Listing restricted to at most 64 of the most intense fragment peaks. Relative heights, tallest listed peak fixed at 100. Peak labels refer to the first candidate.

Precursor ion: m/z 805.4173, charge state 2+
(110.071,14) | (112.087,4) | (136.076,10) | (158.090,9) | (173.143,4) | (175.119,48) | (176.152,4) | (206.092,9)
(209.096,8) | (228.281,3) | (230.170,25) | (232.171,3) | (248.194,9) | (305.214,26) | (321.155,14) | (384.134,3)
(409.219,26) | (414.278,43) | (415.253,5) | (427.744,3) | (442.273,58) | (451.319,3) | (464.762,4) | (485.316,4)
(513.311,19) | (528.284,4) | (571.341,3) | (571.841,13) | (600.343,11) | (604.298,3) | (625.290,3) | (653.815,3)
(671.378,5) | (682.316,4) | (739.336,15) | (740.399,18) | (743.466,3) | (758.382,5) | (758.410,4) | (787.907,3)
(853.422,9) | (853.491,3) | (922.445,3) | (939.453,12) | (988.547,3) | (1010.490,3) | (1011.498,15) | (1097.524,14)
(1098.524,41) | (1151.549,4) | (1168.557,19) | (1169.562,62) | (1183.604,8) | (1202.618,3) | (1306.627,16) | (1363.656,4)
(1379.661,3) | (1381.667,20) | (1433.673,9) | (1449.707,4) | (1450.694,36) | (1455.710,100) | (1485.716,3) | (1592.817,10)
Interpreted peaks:
  175.119 y1 +R
  409.219 y3 +AY
  625.290 y5 +SE
  682.316 y6 +G
  739.336 y7 +G
  939.453 y9 +SI
  1010.490 y10 +A
  1097.524 y11 +S
  1168.557 y12 +A
  442.273 b1 +(tmtpro)-H
  513.311 b2 +A
  600.343 b3 +S
  671.378 b4 +A
  758.410 b5 +S
  464.762 b7^2+ +IG
  158.090 y1-NH3
  321.155 y2-NH3
  740.399 b5-H2O
  853.491 b6-H2O
  1183.604 b10-H2O
  414.278 a1
  485.316 a2
  110.071 immonium H
  112.087 immonium R-NH3
  136.076 immonium Y
  305.214 cleaved tag
ID: (tmtpro)-HASASIGGSEAYR
P(correct): 99%
Mods: a TMTpro tag on the N-terminus; Elemental formula: C62[13C]7H109N19[15N]2O23; Matched intensity: 46%; Bonds covered: 10 of 12; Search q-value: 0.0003; Taxon: Homo sapiens; Residues the ladder does not order: S9-E10, A11-Y12

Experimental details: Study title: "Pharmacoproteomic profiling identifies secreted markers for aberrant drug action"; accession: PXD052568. This sample is of Homo sapiens origin. Recorded for this sample: strain: HepaRG. Proteins were cut into peptides with trypsin.